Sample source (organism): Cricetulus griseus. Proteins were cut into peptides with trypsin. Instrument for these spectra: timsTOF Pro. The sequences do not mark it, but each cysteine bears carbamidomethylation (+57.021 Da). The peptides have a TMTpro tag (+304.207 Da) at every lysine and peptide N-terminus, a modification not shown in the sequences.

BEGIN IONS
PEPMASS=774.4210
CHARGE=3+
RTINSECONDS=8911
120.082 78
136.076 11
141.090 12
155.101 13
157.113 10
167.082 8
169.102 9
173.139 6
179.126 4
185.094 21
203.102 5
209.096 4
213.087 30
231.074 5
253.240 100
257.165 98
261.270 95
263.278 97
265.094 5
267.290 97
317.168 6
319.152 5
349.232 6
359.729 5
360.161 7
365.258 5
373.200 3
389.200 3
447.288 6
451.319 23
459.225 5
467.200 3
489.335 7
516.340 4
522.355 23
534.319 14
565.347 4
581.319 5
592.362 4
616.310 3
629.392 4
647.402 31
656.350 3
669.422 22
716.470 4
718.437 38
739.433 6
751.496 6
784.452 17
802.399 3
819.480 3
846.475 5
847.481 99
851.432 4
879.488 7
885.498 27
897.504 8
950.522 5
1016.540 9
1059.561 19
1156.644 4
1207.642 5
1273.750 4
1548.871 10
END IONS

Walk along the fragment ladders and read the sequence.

In neutral form, the 3+ precursor at m/z 774.4210 has a mass of 2320.241 Da.

The y series goes from the C-terminus, and its starting value is water plus a proton (19.018):
y1 451.319: +432.301 = K(+304.21)
y2 522.355: +71.036 = A
y3 669.422: +147.067 = F
y4 784.452: +115.030 = D
y5 885.498: +101.046 = T
y6 1016.540: +131.042 = M
Going from the last y ion to the whole peptide (MH+): 1304.71 = a stretch that the mass alone does not identify

Reading the b ions from the N-terminus, with a proton (1.007) as the start:
b2 447.288: +446.281 = maybe A + A, after taking off the terminal +304.21
b3 534.319: +87.031 = S
b4 647.402: +113.083 = L/I
b5 718.437: +71.035 = A
b6 847.481: +129.044 = E
b8 1059.561: +212.080 = a gap, perhaps D + P

Joining the ladders at b 1059.561 and y 1016.540: 246.15 = a gap, perhaps F + V

Putting the steps together: [446.281 Da]SLAE[212.080 Da][246.15 Da]MTDFAK. This is not a full sequence. L = Leu or Ile.

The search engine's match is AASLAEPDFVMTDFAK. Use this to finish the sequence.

446.281: [TMTpro]-AA, 446.281 by calculation
212.080: PD, 212.080 by calculation
246.15: FV, 246.137 by calculation
Total: 2320.227 Da calculated, 2320.241 Da from the precursor.

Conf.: 90%
Annotation:
451.319	y1
522.355	y2
669.422	y3
784.452	y4
885.498	y5
1016.540	y6
802.399	y11(2+)
447.288	b2
534.319	b3
647.402	b4
718.437	b5
847.481	b6
1059.561	b8
629.392	b4-H2O
459.225	int. PDFV
120.082	imm F